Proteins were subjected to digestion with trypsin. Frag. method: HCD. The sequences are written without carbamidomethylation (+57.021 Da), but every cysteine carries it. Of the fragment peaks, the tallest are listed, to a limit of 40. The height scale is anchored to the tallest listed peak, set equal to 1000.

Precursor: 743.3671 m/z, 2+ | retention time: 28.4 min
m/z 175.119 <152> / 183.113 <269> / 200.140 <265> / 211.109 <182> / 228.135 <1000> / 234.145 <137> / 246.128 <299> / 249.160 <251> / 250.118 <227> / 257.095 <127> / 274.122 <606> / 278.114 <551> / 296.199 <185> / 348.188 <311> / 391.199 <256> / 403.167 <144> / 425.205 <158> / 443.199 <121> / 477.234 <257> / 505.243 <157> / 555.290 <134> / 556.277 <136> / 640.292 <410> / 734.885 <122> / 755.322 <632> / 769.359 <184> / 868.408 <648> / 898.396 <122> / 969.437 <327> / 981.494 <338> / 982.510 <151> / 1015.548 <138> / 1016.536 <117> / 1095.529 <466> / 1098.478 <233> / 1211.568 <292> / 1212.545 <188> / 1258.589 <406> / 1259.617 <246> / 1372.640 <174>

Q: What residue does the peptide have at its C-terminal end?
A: K = lysine.

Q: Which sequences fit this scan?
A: INYNLIDYENSK (very high, 99%)

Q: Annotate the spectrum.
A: a2 = 200.140 | b2-17 = 211.109 | b2 = 228.135 | y2 = 234.145 | internal-NY-28 = 250.118 | internal-NY = 278.114 | y3 = 348.188 | b3 = 391.199 | y4 = 477.234 | b4 = 505.243 | y5 = 640.292 | y6 = 755.322 | y7 = 868.408 | y8 = 981.494 | y9 = 1095.529 | y10 = 1258.589 | y11 = 1372.640